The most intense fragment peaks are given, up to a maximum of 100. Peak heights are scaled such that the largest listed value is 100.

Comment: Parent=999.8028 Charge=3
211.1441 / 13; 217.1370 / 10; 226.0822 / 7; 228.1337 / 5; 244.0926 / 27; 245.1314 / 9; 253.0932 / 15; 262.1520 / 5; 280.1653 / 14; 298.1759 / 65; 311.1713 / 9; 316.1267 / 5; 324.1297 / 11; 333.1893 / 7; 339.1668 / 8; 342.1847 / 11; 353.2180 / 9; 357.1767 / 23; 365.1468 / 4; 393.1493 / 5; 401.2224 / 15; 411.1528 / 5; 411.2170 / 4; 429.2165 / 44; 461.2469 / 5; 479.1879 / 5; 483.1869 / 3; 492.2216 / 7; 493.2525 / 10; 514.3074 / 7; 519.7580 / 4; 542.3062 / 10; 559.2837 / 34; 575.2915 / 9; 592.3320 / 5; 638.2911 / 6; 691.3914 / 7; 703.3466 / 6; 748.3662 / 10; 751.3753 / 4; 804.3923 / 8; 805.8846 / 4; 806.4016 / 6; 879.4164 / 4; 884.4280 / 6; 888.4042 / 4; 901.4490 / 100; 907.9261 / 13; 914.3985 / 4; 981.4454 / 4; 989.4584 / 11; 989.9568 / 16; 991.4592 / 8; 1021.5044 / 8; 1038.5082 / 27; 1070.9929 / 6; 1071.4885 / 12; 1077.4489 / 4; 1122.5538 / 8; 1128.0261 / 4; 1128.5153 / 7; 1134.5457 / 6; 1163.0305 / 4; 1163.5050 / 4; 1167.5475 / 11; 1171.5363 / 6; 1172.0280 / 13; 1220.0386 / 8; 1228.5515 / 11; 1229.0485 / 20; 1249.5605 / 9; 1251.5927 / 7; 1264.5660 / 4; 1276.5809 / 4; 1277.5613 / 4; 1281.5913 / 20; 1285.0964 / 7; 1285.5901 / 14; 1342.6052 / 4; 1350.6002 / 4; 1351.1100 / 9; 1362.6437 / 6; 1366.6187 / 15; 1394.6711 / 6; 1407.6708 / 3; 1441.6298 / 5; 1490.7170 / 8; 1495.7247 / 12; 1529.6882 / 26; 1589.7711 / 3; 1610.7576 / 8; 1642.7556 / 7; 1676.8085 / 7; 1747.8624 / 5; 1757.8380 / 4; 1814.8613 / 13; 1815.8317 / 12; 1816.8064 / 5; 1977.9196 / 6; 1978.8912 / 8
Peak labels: y2 +SR (262.1520) | y3 +A (333.1893) | y4 +Q (461.2469) | y5 +N (575.2915) | y6 +Q (703.3466) | y7 +T (804.3923) | y8 +P (901.4490) | y9 +H (1038.5082) | y9(2+) (519.7580) | y10 +E (1167.5475) | y11 +N (1281.5913) | y12 +L (1394.6711) | y13 +T (1495.7247) | y13(2+) (748.3662) | y14 +D (1610.7576) | y14(2+) (805.8846) | y15 +F (1757.8380) | y15(2+) (879.4164) | y16 +G (1814.8613) | y16(2+) (907.9261) | y17 +Y (1977.9196) | y17(2+) (989.4584) | y18(2+) +Y (1070.9929) | y19(2+) +N (1128.0261) | y20(2+) +S (1171.5363) | y21(2+) +N (1228.5515) | y22(2+) +I (1285.0964) | y23(2+) +M (1350.6002) | b3 +SPI (298.1759) | b4 +M (429.2165) | b5 +I (542.3062) | y8-17 (884.4280) | y11-17 (1264.5660) | y20-17(2+) (1163.0305) | y21-17(2+) (1220.0386) | y22-17(2+) (1276.5809) | b3-18 (280.1653) | a4 (401.2224) | a5 (514.3074) | int(PI) (211.1441) | int(IM-28) (217.1370) | int(NE-18) (226.0822) | int(IN) (228.1337) | int(NE) (244.0926) | int(IM) (245.1314) | int(NSN) (316.1267) | int(LNE-18) (339.1668) | int(PIM) (342.1847) | int(LNE) (357.1767) | int(SNY) (365.1468) | int(NSNY) (479.1879) | int(YGFD) (483.1869) | y17(2+)+i (989.9568) | y18(2+)+i (1071.4885) | y20(2+)+i (1172.0280) | y21(2+)+i (1229.0485) | y22(2+)+i (1285.5901) | y23(2+)+i (1351.1100)
Sequences that fit:
* SPIMINSNYYGFDTLNEHPTQNQASR, secure, 99%
Precursor error: +4.8 ppm; Bonds covered: 22 of 25; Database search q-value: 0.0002; Protein match: carnitine O-palmitoyltransferase (cpt-1, Q9U2F2); Position in protein: 247-272; Protein's organism: Caenorhabditis elegans; Measured neutral mass: 2996.387 Da; Order not fixed by the main ion series: S1-I3, S25-R26

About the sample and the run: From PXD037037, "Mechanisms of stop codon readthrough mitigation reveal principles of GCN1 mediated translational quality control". Species in the dataset: Caenorhabditis elegans and Homo sapiens. The protease used was trypsin. MS/MS on Q Exactive HF, fragmentation by HCD.